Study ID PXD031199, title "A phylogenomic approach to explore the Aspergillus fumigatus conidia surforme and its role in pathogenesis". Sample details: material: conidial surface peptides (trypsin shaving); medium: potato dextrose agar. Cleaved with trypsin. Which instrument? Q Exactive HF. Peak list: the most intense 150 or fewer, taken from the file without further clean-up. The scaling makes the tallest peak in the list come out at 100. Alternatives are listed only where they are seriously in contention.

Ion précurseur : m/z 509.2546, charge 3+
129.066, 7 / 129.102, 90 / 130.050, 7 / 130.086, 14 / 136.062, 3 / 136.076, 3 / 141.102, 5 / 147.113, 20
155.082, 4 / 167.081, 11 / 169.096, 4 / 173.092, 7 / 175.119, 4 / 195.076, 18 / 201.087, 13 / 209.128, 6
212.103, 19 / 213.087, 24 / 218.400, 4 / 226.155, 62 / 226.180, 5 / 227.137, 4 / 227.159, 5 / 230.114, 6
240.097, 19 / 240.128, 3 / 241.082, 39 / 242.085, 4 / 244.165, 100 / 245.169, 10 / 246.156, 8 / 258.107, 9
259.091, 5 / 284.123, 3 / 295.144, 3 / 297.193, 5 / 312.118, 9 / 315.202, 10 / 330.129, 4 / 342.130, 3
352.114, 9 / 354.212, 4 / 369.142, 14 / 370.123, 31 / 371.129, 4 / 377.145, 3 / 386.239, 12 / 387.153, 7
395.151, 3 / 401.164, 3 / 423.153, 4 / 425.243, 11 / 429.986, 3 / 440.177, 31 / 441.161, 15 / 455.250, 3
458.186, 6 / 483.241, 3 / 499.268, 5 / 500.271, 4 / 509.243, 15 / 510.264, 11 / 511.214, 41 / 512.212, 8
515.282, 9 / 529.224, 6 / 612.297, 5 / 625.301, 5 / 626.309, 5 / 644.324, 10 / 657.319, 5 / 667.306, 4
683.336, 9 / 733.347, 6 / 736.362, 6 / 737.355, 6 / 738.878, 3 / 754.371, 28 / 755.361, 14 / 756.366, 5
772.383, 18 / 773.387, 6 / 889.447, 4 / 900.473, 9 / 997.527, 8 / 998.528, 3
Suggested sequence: QEEAAPKQEEAAPK (99%)
Theoretical neutral mass: 1524.7420 Da; Precursor error: -0.0 ppm; Order not shown by the fragments: Q1-E2
Peak assignments: 147.113 is y1, 244.165 is y2, 315.202 is y3, 386.239 is y4, 515.282 is y5, 644.324 is y6, 772.383 is y7, 900.473 is y8, 997.527 is y9, 499.268 is y9++, 258.107 is b2, 387.153 is b3, 458.186 is b4, 529.224 is b5, 754.371 is b7, 129.102 is y1-H2O, 130.086 is y1-NH3, 226.155 is y2-H2O, 227.137 is y2-NH3, 297.193 is y3-H2O, 755.361 is y7-NH3, 240.097 is b2-H2O, 241.082 is b2-NH3, 369.142 is b3-H2O, 370.123 is b3-NH3, 440.177 is b4-H2O, 441.161 is b4-NH3, 511.214 is b5-H2O, 736.362 is b7-H2O, 230.114 is a2, 141.102 is int(AP-CO), 169.096 is int(AP), 173.092 is int(EA-CO), 201.087 is int(EA), 259.091 is int(EE), 312.118 is int(EEA-H2O), 330.129 is int(EEA), 354.212 is int(PKQ), 401.164 is int(EEAA), 612.297 is int(PKQEE), 683.336 is int(PKQEEA), 227.159 is y2-H2O 13C, 242.085 is b2-NH3 13C, 245.169 is y2 13C, 371.129 is b3-NH3 13C, 512.212 is b5-H2O 13C, 756.366 is y7-NH3 13C, 773.387 is y7 13C, 998.528 is y9 13C